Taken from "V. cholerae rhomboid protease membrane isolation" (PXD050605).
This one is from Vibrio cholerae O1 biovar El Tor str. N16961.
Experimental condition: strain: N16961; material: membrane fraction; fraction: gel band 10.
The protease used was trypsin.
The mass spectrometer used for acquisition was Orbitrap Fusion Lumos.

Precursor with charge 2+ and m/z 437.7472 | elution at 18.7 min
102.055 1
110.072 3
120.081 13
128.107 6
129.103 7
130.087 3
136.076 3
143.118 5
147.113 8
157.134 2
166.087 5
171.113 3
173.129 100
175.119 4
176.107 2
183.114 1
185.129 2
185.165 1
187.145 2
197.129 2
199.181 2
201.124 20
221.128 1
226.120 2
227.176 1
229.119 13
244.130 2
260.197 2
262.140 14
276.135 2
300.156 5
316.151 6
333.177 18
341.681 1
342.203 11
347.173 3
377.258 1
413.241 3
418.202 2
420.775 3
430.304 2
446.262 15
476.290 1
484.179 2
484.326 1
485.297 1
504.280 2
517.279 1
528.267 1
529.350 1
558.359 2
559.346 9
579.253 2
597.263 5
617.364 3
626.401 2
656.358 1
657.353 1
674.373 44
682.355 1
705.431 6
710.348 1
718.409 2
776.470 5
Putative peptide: SIDILADK - 0.99
Modified residues: none | Precursor mass error: -1.0 ppm | Matched intensity: 72% | Protein: Methyl-accepting chemotaxis protein (VC_A1034, Q9KKR7) | Residues: 376-383 | Organism: Vibrio cholerae | Neutral mass: 873.480 Da | Order taken from the database: S1-I2
Peak identities: 129.103 (y1-H2O); 130.087 (y1-NH3); 147.113 (y1); 157.134 (int LA-CO); 173.129 (a2); 183.114 (b2-H2O); 185.129 (int LA); 199.181 (int IL-CO); 201.124 (b2); 227.176 (int IL); 229.119 (int ID); 244.130 (y2-H2O); 262.140 (y2); 300.156 (int LAD); 316.151 (b3); 333.177 (y3); 342.203 (int IDI); 413.241 (int DILA); 446.262 (y4); 559.346 (y5); 656.358 (y6-H2O); 674.373 (y6)
Another precursor seems to contribute: VAFQAVIK, charge 2, m/z 438.27; its peaks: 171.113 (b2); 260.197 (y2); 430.304 (y4); 517.279 (b5); 558.359 (y5); 705.431 (y6); 776.470 (y7)